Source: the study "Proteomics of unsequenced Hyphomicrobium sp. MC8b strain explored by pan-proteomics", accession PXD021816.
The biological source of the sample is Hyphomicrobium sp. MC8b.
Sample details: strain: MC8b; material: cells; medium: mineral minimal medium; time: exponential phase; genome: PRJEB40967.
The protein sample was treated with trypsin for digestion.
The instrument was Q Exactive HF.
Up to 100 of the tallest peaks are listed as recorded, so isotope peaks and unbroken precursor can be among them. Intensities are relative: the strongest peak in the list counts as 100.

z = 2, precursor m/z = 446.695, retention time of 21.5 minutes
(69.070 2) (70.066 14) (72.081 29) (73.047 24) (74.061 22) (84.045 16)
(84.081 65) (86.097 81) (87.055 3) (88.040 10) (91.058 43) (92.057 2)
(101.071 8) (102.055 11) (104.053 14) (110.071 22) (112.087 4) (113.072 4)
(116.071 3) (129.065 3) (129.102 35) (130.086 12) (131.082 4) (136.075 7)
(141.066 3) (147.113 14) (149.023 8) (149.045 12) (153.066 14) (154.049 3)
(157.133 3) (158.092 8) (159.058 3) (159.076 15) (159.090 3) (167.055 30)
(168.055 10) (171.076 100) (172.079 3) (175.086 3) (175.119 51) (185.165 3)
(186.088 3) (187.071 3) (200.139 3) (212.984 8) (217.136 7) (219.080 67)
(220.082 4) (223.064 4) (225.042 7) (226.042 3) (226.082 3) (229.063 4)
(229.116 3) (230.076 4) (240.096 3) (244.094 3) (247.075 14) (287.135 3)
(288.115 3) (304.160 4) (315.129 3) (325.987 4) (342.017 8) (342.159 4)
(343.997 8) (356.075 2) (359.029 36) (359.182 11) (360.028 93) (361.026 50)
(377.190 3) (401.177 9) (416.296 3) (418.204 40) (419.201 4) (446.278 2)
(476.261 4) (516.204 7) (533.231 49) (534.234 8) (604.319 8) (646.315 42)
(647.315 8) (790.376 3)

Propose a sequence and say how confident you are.
DMIDNER [high]

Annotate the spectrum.
y1 175.119 | y2 304.160 | y3 418.204 | y4 533.231 | y5 646.315 | b2 247.075 | y1-NH3 158.092 | y2-NH3 287.135 | y3-NH3 401.177 | y4-NH3 516.204 | b2-H2O 229.063 | a1 88.040 | a2 219.080 | imm. E-H2O 84.045 | imm. L/I 86.097 | imm. N 87.055 | imm. E 102.055 | imm. M 104.053 | imm. R-NH3 112.087 | a2 isotope 220.082 | y4 isotope 534.234 | y5 isotope 647.315

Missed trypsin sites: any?
No missed sites.

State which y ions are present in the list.
y1, y2, y3, y4 and y5.

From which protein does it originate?
Uncharacterized protein (SAMN04488557_1813, A0A1I7NEM2, Hyphomicrobium facile), residues 190 to 196; the same sequence is also encoded elsewhere (other genes: 1).